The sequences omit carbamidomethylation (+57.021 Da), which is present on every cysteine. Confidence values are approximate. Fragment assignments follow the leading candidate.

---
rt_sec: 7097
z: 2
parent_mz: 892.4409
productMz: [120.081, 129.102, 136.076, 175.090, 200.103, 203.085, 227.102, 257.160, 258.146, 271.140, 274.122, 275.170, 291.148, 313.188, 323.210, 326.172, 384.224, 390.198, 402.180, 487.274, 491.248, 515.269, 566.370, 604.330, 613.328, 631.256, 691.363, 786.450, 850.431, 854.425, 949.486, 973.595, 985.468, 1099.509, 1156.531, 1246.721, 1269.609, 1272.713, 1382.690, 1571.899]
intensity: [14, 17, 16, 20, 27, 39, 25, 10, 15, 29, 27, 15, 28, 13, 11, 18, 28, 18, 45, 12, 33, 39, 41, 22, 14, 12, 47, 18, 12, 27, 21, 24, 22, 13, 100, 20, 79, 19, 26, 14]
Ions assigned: 1156.531 [y10], 1269.609 [y11], 691.363 [y6], 402.180 [b4], 515.269 [b5], 203.085 [b2], 491.248 [y4], 271.140 [internal-AAQ], 384.224 [internal-AAQI], 274.122 [b3], 854.425 [y7], 200.103 [internal-AQ], 1382.690 [y12], 604.330 [y5], 985.468 [y8], 175.090 [a2], 390.198 [y3], 129.102 [y1-H2O], 136.076 [imm Y], 275.170 [y2], 258.146 [y2-NH3], 313.188 [internal-AQI], 1099.509 [y9], 257.160 [y2-H2O]
Possible identities:
1) MAAQIIGNMYSLTDQK	very strong
Elemental formula: C76H126N20O25S2
Calculated mass: 1782.8644 Da
Precursor mass error: +1.6 ppm
Explained intensity: 71%
Cleavages seen: 13 of 15
Source protein: Stalled ribosome sensor GCN1 (GCN1, Q92616)
Position in protein: 1634-1649
Taxon: Homo sapiens
Residues the ladder does not order: M1-A2, Q15-K16

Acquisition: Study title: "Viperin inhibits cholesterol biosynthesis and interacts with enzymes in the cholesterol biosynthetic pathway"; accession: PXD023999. Sample organism: Homo sapiens. Recorded for this sample: strain: HEK293T; material: cells; genotype: 3x-FLAG-viperin overexpression; treatment: anti-FLAG pull-down; extract: anti-FLAG immunoprecipitation. Protease for the digest: trypsin. These are HCD spectra acquired on Orbitrap Fusion.